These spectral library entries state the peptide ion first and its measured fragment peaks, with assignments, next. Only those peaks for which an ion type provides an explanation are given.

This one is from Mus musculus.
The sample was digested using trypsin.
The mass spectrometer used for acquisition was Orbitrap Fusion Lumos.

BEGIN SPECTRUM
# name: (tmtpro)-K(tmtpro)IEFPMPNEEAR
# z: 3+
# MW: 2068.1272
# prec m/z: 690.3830
mass:120.080 | I:327 | label:immonium F
mass:158.092 | I:162 | label:y1-NH3
mass:175.118 | I:606 | label:y1
mass:229.129 | I:82 | label:y2-NH3
mass:246.155 | I:545 | label:y2
mass:305.214 | I:649 | label:whole tag
mass:341.145 | I:259 | label:int PNE
mass:369.261 | I:205 | label:b1²⁺
mass:375.198 | I:174 | label:y3
mass:425.804 | I:80 | label:b2²⁺
mass:470.187 | I:178 | label:int PNEE
mass:601.256 | I:67 | label:y5-NH3
mass:612.385 | I:108 | label:b5²⁺
mass:698.309 | I:223 | label:y6-NH3
mass:715.336 | I:722 | label:y6
mass:846.376 | I:144 | label:y7
mass:926.401 | I:199 | label:y8-NH3
mass:943.428 | I:999 | label:y8
mass:979.642 | I:566 | label:b3
mass:1090.496 | I:910 | label:y9
mass:1098.715 | I:208 | label:a4
mass:1126.710 | I:623 | label:b4
mass:1201.518 | I:94 | label:y10-H2O
mass:1219.540 | I:378 | label:y10
mass:1332.622 | I:587 | label:y11
mass:1354.803 | I:283 | label:b6
END SPECTRUM
Certainty: very high, 99%

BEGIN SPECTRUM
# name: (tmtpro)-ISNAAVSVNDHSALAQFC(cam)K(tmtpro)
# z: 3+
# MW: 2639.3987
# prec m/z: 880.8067
mass:110.071 | I:584 | label:immonium H
mass:120.081 | I:51 | label:immonium F
mass:225.098 | I:172 | label:int HS
mass:253.093 | I:57 | label:int DH
mass:273.119 | I:63 | label:int SNA
mass:305.214 | I:626 | label:whole tag
mass:329.145 | I:83 | label:int VND
mass:390.303 | I:291 | label:a1
mass:418.298 | I:608 | label:b1
mass:451.319 | I:488 | label:y1
mass:505.329 | I:151 | label:b2
mass:593.341 | I:54 | label:y2-H2O
mass:611.349 | I:459 | label:y2
mass:619.372 | I:491 | label:b3
mass:662.414 | I:76 | label:a4
mass:690.409 | I:454 | label:b4
mass:706.875 | I:119 | label:b11²⁺
mass:758.418 | I:497 | label:y3
mass:761.446 | I:999 | label:b5
mass:860.515 | I:551 | label:b6
mass:869.451 | I:139 | label:y4-NH3
mass:886.476 | I:126 | label:y4
mass:929.534 | I:188 | label:b7-H2O
mass:947.546 | I:228 | label:b7
mass:957.513 | I:350 | label:y5
mass:1028.607 | I:113 | label:b8-H2O
mass:1070.590 | I:84 | label:y6
mass:1141.638 | I:81 | label:y7
mass:1228.670 | I:114 | label:y8
mass:1275.683 | I:393 | label:b10
mass:1481.765 | I:290 | label:b12-H2O
mass:1499.774 | I:316 | label:b12
mass:1552.800 | I:204 | label:b13-H2O
END SPECTRUM
Certainty: very high, 99%

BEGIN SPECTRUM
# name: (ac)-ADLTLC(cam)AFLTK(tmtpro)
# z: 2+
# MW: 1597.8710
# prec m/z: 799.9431
mass:120.080 | I:339 | label:immonium F
mass:229.081 | I:62 | label:b2
mass:305.214 | I:261 | label:whole tag
mass:314.170 | I:90 | label:a3
mass:342.165 | I:195 | label:b3
mass:425.202 | I:654 | label:b4-H2O
mass:443.213 | I:266 | label:b4
mass:451.319 | I:999 | label:y1
mass:538.286 | I:245 | label:b5-H2O
mass:552.367 | I:399 | label:y2
mass:665.447 | I:219 | label:y3
mass:812.518 | I:111 | label:y4
mass:883.556 | I:61 | label:y5
mass:1043.586 | I:83 | label:y6
END SPECTRUM
Certainty: very high, 99%

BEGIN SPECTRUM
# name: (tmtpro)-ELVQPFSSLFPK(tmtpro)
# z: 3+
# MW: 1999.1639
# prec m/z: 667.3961
mass:120.080 | I:133 | label:immonium F
mass:173.128 | I:10 | label:int SL-CO
mass:201.123 | I:13 | label:int SL
mass:217.133 | I:183 | label:int PF-CO
mass:226.118 | I:31 | label:int QP
mass:228.134 | I:15 | label:int VQ
mass:235.107 | I:15 | label:int FS
mass:245.128 | I:88 | label:int PF
mass:305.214 | I:89 | label:whole tag
mass:314.149 | I:84 | label:int PFS-H2O
mass:332.160 | I:66 | label:int PFS
mass:406.261 | I:20 | label:a1
mass:434.256 | I:170 | label:b1
mass:451.319 | I:300 | label:y1
mass:519.345 | I:26 | label:a2
mass:547.340 | I:338 | label:b2
mass:548.372 | I:831 | label:y2
mass:618.412 | I:46 | label:a3
mass:646.408 | I:516 | label:b3
mass:677.427 | I:16 | label:y3-H2O
mass:695.440 | I:140 | label:y3
mass:746.472 | I:72 | label:a4
mass:774.466 | I:999 | label:b4
mass:982.586 | I:11 | label:y6
mass:1018.586 | I:23 | label:b6
mass:1174.639 | I:51 | label:b8-H2O
mass:1192.648 | I:15 | label:b8
END SPECTRUM
Certainty: very high, 99%

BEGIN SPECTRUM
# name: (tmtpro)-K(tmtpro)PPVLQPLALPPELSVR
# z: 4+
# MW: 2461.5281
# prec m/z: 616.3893
mass:158.092 | I:20 | label:y1-NH3
mass:169.133 | I:26 | label:int PV-CO
mass:175.119 | I:127 | label:y1
mass:183.149 | I:195 | label:int PL-CO
mass:195.112 | I:32 | label:int PP
mass:197.128 | I:32 | label:int PV
mass:199.107 | I:40 | label:int PE-CO
mass:201.123 | I:20 | label:int LS
mass:211.144 | I:171 | label:int PL
mass:227.102 | I:90 | label:int PE
mass:242.150 | I:48 | label:int LQ
mass:282.181 | I:138 | label:int PLA
mass:294.181 | I:48 | label:int PPV
mass:305.214 | I:131 | label:whole tag
mass:324.155 | I:83 | label:int PPE
mass:340.186 | I:40 | label:int PEL
mass:361.219 | I:27 | label:y3
mass:407.265 | I:62 | label:int PPVL
mass:417.788 | I:97 | label:b2²⁺
mass:437.239 | I:38 | label:int LPPE
mass:474.303 | I:146 | label:y4
mass:524.271 | I:54 | label:int PPELS
mass:535.323 | I:91 | label:int PPVLQ
mass:603.345 | I:77 | label:y5
mass:683.371 | I:35 | label:y6-NH3
mass:700.397 | I:398 | label:y6
mass:709.520 | I:18 | label:a1
mass:737.516 | I:789 | label:b1
mass:779.439 | I:24 | label:y7-H2O
mass:780.424 | I:114 | label:y7-NH3
mass:797.450 | I:879 | label:y7
mass:834.568 | I:62 | label:b2
mass:903.629 | I:83 | label:a3
mass:910.533 | I:107 | label:y8
mass:981.570 | I:205 | label:y9
mass:1002.695 | I:346 | label:a4
mass:1030.689 | I:999 | label:b4
mass:1094.655 | I:33 | label:y10
mass:1115.779 | I:65 | label:a5
mass:1143.773 | I:577 | label:b5
mass:1191.706 | I:120 | label:y11
mass:1243.836 | I:130 | label:a6
mass:1271.831 | I:695 | label:b6
mass:1481.968 | I:27 | label:b8
END SPECTRUM
Certainty: very high, 99%